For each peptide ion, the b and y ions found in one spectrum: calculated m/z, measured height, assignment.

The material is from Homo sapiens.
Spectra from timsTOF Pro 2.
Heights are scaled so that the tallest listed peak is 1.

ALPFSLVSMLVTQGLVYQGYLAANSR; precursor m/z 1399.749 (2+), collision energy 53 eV
376.194	0.95 "y3"
447.231	1.00 "y4"
518.268	0.64 "y5"
1059.591	0.62 "b10"
1142.559	0.50 "y10"
1411.733	0.31 "y13"
1539.791	0.26 "y14"
1656.939	0.55 "b16"

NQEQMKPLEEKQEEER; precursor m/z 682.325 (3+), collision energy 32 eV
243.109	0.17 "b2"
409.704	1.00 "y6++"
474.225	0.36 "y7++"
500.210	0.15 "b4"
538.746	0.45 "y8++"
562.247	0.36 "y4"
1076.485	0.33 "y8"
1227.567	0.89 "b10"

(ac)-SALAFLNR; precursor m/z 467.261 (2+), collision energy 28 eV
201.087	1.00 "b2"
289.162	0.33 "y2"
314.171	0.37 "b3"
385.208	0.23 "b4"
402.246	0.26 "y3"
549.314	0.44 "y4"
620.352	0.80 "y5"
733.436	0.48 "y6"